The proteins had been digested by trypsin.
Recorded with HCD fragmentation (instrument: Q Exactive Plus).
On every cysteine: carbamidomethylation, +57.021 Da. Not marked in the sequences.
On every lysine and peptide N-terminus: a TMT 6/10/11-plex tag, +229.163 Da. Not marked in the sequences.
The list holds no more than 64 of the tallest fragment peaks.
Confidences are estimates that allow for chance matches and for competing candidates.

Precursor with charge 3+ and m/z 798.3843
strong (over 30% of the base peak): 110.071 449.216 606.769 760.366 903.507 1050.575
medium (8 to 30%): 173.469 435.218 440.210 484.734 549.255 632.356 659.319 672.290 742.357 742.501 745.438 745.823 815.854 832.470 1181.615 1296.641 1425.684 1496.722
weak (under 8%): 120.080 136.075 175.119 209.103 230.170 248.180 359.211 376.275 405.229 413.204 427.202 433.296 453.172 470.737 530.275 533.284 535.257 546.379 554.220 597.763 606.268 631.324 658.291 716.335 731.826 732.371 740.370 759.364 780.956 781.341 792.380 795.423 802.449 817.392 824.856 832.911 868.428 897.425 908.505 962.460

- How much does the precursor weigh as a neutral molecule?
  By the relation M = (m/z − 1.00728) × 3, M is 2392.131 Da.

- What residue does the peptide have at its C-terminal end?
  R (arginine).

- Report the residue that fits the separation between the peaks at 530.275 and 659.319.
  gap=129.044; residue=glutamate (E); residue mass=129.043

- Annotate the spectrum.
  175.12 y1
405.23 y3
533.28 y4
632.36 y5
745.44 y6
832.47 y7
903.51 y8
1050.58 y9
1181.62 y10
1296.64 y11
1425.68 y12
1496.72 y13
817.39 y14^2
359.21 b1
530.28 b3
659.32 b4
760.37 b5
897.43 b6
449.22 b6^2
484.73 b7^2
549.26 b8^2
606.77 b9^2
672.29 b10^2
745.82 b11^2
781.34 b12^2
824.86 b13^2
742.36 b5-H2O
440.21 b6-H2O^2
597.76 b9-H2O^2
815.85 b13-H2O^2
631.32 a4
732.37 a5
792.38 precursor-H2O^3
209.10 internal HA
453.17 internal HAED
110.07 Imm-H
120.08 Imm-F
230.17 intact tag

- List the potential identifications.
  EGNETHAEDMFASIVQMVR
Probability correct: 99%

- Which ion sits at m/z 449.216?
  Ion b6^2 is the peak at m/z 449.216: the first 6 residues (EGNETH), charge 2+.

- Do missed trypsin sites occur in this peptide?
  It has none.